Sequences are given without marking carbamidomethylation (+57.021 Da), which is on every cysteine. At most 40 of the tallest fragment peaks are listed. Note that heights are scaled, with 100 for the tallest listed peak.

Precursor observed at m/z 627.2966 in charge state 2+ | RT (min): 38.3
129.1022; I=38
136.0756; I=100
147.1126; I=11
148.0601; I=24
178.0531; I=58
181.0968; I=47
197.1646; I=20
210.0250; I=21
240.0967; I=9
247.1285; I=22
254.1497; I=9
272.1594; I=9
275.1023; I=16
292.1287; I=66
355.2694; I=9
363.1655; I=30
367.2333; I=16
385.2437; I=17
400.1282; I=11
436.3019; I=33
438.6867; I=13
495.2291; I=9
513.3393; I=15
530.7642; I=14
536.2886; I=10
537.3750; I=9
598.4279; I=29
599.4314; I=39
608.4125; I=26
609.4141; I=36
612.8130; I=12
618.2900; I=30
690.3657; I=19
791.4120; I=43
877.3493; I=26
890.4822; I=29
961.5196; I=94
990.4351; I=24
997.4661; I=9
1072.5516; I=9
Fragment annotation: 148.0601: y1, 247.1285: y2, 690.3657: y6, 997.4661: y8, 240.0967: b2-NH3, 400.1282: b3-NH3, 877.3493: b7-NH3, 438.6867: b7-H2O++, 990.4351: b8-NH3, 495.2291: b8-H2O++, 618.2900: p-H2O++
Hits:
#1 QQCFSKDIVE (probable, 85%)
#2 anything else (unlikely, 15%)
PTMs: only the fixed ones
Chemical formula: C53H84N14O19S
Precursor mass error: +2.3 ppm
Matched intensity: 18%
Bond coverage: 4 of 9
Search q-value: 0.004
Protein match: Transcription intermediary factor 1-beta (TRIM28, Q13263)
Organism: Homo sapiens
Neutral mass: 1252.579 Da
Termini: one end was not made by the enzyme
Order not fixed by the main ion series: C3-F4, S5-I8

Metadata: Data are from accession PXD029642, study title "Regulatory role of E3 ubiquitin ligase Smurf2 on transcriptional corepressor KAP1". Sampled organism(s): Homo sapiens. Sample conditions: strain: HEK293T; material: cells; genotype: FLAG-KAP1 overexpression. The proteins were cleaved with trypsin. The instrument in this experiment was Q Exactive; ions were fragmented by HCD.